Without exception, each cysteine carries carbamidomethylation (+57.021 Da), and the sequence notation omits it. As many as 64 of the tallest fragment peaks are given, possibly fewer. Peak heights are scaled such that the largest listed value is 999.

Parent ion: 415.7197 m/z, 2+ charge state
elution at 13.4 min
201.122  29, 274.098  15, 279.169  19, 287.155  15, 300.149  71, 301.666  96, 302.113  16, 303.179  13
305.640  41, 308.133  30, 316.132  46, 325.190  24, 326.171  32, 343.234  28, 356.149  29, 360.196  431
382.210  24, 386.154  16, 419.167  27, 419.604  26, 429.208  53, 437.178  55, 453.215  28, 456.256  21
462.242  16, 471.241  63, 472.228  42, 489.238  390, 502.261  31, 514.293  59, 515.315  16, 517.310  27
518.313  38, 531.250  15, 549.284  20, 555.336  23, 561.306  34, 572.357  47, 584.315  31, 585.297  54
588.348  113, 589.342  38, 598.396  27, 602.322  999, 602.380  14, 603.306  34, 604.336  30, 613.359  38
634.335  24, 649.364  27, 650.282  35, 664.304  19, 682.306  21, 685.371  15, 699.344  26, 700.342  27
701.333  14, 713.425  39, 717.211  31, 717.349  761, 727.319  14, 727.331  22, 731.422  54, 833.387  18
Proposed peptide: LDLEGQR
Probability correct: 98%
Elemental formula: C34H59N11O13
Precursor error: -5.5 ppm
Intensity explained: 64%
Bond coverage: 5 of 6
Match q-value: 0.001
Protein match: A-kinase anchor protein 9 (AKAP9, Q99996)
Position in protein: 3429-3435
Species: Homo sapiens
Precursor neutral mass: 829.425 Da
Order taken from the database: Q6-R7
Labelled peaks:
201.122  29 (a2+), 274.098  15 (unknown), 279.169  19 (unknown), 287.155  15 (unknown), 300.149  71 (unknown), 301.666  96 (y5++), 302.113  16 (unknown), 303.179  13 (y2+)
305.640  41 (unknown), 308.133  30 (unknown), 316.132  46 (unknown), 325.190  24 (unknown), 326.171  32 (unknown), 343.234  28 (unknown), 356.149  29 (unknown), 360.196  431 (y3+)
382.210  24 (unknown), 386.154  16 (unknown), 419.167  27 (unknown), 419.604  26 (unknown), 429.208  53 (unknown), 437.178  55 (unknown), 453.215  28 (unknown), 456.256  21 (unknown)
462.242  16 (unknown), 471.241  63 (b4+), 472.228  42 (unknown), 489.238  390 (y4+), 502.261  31 (unknown), 514.293  59 (unknown), 515.315  16 (unknown), 517.310  27 (unknown)
518.313  38 (unknown), 531.250  15 (unknown), 549.284  20 (unknown), 555.336  23 (unknown), 561.306  34 (unknown), 572.357  47 (unknown), 584.315  31 (y5-H2O+), 585.297  54 (y5-NH3+)
588.348  113 (unknown), 589.342  38 (unknown), 598.396  27 (unknown), 602.322  999 (y5+), 602.380  14 (unknown), 603.306  34 (unknown), 604.336  30 (unknown), 613.359  38 (unknown)
634.335  24 (unknown), 649.364  27 (unknown), 650.282  35 (unknown), 664.304  19 (unknown), 682.306  21 (unknown), 685.371  15 (unknown), 699.344  26 (y6-H2O+), 700.342  27 (unknown)
701.333  14 (unknown), 713.425  39 (unknown), 717.211  31 (unknown), 717.349  761 (y6+), 727.319  14 (unknown), 727.331  22 (unknown), 731.422  54 (unknown), 833.387  18 (unknown)

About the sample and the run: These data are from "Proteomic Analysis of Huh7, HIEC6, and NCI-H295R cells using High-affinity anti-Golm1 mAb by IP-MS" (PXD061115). Species sampled: Homo sapiens. Immunoprecipitation coupled to mass spectrometry was used to find proteins interacting with Golm1 (GP73). A high-affinity anti-Golm1 monoclonal antibody or control IgG was used to pull down proteins from human cell line lysates, and proteins enriched in or exclusive to the Golm1 pull-down were considered putative partners. Experimental condition: strain: HIEC-6; treatment: control IgG pull-down; extract: immunoprecipitation. enzyme=trypsin. Data were collected on Bruker Daltonics timsTOF series.